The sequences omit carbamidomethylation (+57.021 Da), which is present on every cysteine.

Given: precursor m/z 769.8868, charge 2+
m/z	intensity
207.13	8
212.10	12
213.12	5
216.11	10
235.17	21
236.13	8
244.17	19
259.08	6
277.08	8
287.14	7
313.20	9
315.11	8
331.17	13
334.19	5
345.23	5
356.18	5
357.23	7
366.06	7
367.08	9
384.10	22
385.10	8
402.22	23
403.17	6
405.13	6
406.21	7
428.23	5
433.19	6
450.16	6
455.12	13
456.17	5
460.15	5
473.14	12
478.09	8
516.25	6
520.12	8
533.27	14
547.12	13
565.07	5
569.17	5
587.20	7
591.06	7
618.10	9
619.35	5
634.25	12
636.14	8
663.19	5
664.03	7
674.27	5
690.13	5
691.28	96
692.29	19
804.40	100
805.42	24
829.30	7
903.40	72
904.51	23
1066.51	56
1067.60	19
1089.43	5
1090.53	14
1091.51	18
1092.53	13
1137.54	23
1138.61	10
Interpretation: ASAGDAYVLGTMGGIR
ID confidence: 0.99
PTMs: none | Elemental formula: C65H107N19O22S | Error: +2.1 ppm | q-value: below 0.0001 | Taxon: Bacillus subtilis
Ion assignments:
207.13	8	unassigned
212.10	12	b3-H2O
213.12	5	unassigned
216.11	10	unassigned
235.17	21	unassigned
236.13	8	unassigned
244.17	19	unassigned
259.08	6	a4
277.08	8	unassigned
287.14	7	b4
313.20	9	unassigned
315.11	8	unassigned
331.17	13	unassigned
334.19	5	unassigned
345.23	5	y3
356.18	5	unassigned
357.23	7	unassigned
366.06	7	unassigned
367.08	9	unassigned
384.10	22	b5-H2O
385.10	8	unassigned
402.22	23	y4
403.17	6	y4 M+1
405.13	6	unassigned
406.21	7	unassigned
428.23	5	unassigned
433.19	6	unassigned
450.16	6	unassigned
455.12	13	b6-H2O
456.17	5	unassigned
460.15	5	unassigned
473.14	12	b6
478.09	8	unassigned
516.25	6	y5-NH3
520.12	8	unassigned
533.27	14	y5
547.12	13	unassigned
565.07	5	unassigned
569.17	5	unassigned
587.20	7	unassigned
591.06	7	unassigned
618.10	9	unassigned
619.35	5	unassigned
634.25	12	y6
636.14	8	b7
663.19	5	unassigned
664.03	7	unassigned
674.27	5	y7-NH3
690.13	5	unassigned
691.28	96	y7
692.29	19	y7 M+1
804.40	100	y8
805.42	24	y8 M+1
829.30	7	unassigned
903.40	72	y9
904.51	23	y9 M+1
1066.51	56	y10
1067.60	19	y10 M+1
1089.43	5	unassigned
1090.53	14	unassigned
1091.51	18	unassigned
1092.53	13	unassigned
1137.54	23	y11
1138.61	10	y11 M+1

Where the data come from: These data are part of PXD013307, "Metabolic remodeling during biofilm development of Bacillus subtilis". This one is from Bacillus subtilis subsp. subtilis NCIB 3610 = ATCC 6051 = DSM 10. Experimental condition: strain: NCIB 3610; material: pellicle biofilm cells; time: 28 h. Digested with trypsin. Fragmentation was carried out by HCD. Fragment m/z values are accurate only to about 0.5.